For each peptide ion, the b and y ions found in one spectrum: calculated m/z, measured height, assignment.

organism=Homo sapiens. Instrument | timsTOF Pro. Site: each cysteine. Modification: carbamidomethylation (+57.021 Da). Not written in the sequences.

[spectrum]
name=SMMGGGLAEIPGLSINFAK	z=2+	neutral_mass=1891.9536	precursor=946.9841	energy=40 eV
               mass  relative abundance                 Ion
-----------------------------------------------------------
            350.120                  58                b(3)
            365.218                  44                y(3)
            634.269                  80                b(7)
            679.377                  59                y(6)
            705.306                  81                b(8)
            792.461                  29                y(7)
            834.348                  76                b(9)
            946.536                 100                y(9)
            947.432                  81               b(10)
           1044.485                  67               b(11)
           1059.620                  10               y(10)
           1188.662                  56               y(11)
           1214.591                  40               b(13)
           1259.699                  21               y(12)
           1429.805                  31               y(14)

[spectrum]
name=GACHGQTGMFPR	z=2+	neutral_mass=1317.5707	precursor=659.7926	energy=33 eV
               mass  relative abundance                 Ion
-----------------------------------------------------------
            272.172                 100                y(2)
            419.240                  54                y(3)
            426.155                  67                b(4)
            483.177                  61                b(5)
            550.281                  32                y(4)
            607.302                  97                y(5)
            611.235                  54                b(6)
            708.350                  75                y(6)
            712.283                  56                b(7)
            769.305                  26                b(8)
            836.408                  23                y(7)
            893.430                  72                y(8)
            900.345                  34                b(9)
           1030.489                  20                y(9)
           1047.413                  54               b(10)
           1144.466                  31               b(11)
           1190.519                  28               y(10)

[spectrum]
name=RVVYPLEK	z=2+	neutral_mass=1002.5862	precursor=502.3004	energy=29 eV
               mass  relative abundance                 Ion
-----------------------------------------------------------
            276.155                  46                y(2)
            355.245                  30                b(3)
            389.239                  21                y(3)
            486.292                  15                y(4)
            518.309                 100                b(4)
            615.361                  13                b(5)
            649.356                  19                y(5)
            728.445                  24                b(6)
            748.424                  21                y(6)
            847.492                   4                y(7)
            857.488                  36                b(7)

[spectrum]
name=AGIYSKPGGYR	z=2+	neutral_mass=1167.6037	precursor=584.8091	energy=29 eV
               mass  relative abundance                 Ion
-----------------------------------------------------------
            242.150                  65                b(3)
            405.213                  47                b(4)
            452.225                  21                y(4)
            492.245                  38                b(5)
            549.278                 100                y(5)
            620.340                  26                b(6)
            677.373                  17                y(6)
            764.405                  54                y(7)
            927.468                  44                y(8)
           1040.552                  75                y(9)